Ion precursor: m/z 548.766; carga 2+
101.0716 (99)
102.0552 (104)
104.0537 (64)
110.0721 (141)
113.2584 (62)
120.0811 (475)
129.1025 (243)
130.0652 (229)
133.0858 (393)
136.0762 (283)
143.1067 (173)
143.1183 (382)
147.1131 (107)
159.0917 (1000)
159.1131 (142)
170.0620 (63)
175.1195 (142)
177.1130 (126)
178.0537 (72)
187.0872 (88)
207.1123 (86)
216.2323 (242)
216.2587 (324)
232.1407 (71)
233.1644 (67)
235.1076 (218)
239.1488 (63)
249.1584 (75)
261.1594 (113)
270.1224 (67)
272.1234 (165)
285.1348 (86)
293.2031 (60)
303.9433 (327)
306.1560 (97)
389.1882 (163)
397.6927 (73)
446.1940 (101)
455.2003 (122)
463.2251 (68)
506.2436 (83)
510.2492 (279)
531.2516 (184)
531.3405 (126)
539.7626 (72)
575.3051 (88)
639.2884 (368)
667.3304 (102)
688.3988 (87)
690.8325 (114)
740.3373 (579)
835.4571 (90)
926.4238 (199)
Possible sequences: {"GLWTEFMGR": "very high"}
Formula: C50H73N13O13S
Intensity explained: 41%
Cleavages seen: 6 of 8
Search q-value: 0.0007
Protein match: Pyridoxal phosphate phosphatase PHOSPHO2 (Phospho2, Q9D9M5)
Neutral mass: 1095.517 Da
Order not fixed by the main ion series: G1-L2, F6-M7
Interpreted peaks:
imm(E) 102.0552
imm(M) 104.0537
imm(F) 120.0811
a2 143.1183
imm(W) 159.0917
y1 175.1195
y2 232.1407
y7-NH3++ 455.2003
y4 510.2492
precursor-H2O++ 539.7626
y5 639.2884
y6 740.3373
y7 926.4238

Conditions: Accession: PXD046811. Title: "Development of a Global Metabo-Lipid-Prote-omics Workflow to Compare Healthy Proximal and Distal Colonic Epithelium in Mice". The sample under study is from Mus musculus. Conditions of this sample: genotype: wild type; health: healthy. Cleaved with trypsin. Fragmentation was carried out by HCD, with Q Exactive HF-X as the instrument.